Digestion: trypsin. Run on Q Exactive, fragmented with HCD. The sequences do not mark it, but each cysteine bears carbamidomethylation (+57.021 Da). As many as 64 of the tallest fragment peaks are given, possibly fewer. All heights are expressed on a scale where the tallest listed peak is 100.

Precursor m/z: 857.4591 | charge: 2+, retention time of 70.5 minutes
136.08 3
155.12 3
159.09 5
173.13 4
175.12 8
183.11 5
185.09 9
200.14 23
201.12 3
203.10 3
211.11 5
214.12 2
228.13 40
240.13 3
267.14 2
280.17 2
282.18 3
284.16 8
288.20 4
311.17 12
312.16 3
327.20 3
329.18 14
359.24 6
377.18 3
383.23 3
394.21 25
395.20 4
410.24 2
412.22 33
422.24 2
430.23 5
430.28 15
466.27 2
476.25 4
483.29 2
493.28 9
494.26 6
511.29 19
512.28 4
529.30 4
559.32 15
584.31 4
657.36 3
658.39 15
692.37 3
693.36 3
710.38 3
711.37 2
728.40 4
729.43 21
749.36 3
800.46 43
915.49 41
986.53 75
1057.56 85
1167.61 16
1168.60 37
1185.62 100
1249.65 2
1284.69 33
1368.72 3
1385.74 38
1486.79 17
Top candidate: NLTTVQAADAAVEAAIR - 0.99
Modifications: none
Calculated monoisotopic mass: 1712.9057 Da
Precursor mass error: -1.2 ppm
Bond coverage: 15 of 16
Measured neutral mass: 1712.904 Da
Labelled peaks: internal-TV-28 = 173.13, y1 = 175.12, internal-TV-18 = 183.11, internal-TT-18 = 185.09, a2 = 200.14, internal-TV = 201.12, internal-TT = 203.10, b2-17 = 211.11, b2 = 228.13, y2 = 288.20, b3-18 = 311.17, b3-17 = 312.16, b3 = 329.18, y3 = 359.24, b4-18 = 412.22, b4 = 430.23, y4 = 430.28, b5-18 = 511.29, b5 = 529.30, y5 = 559.32, y12-18^2+ = 584.31, b6 = 657.36, y6 = 658.39, b7-18 = 710.38, b7-17 = 711.37, b7 = 728.40, y7 = 729.43, y8 = 800.46, y9 = 915.49, y10 = 986.53, y11 = 1057.56, y12-18 = 1167.61, y12-17 = 1168.60, y12 = 1185.62, y13 = 1284.69, y14-17 = 1368.72, y14 = 1385.74, y15 = 1486.79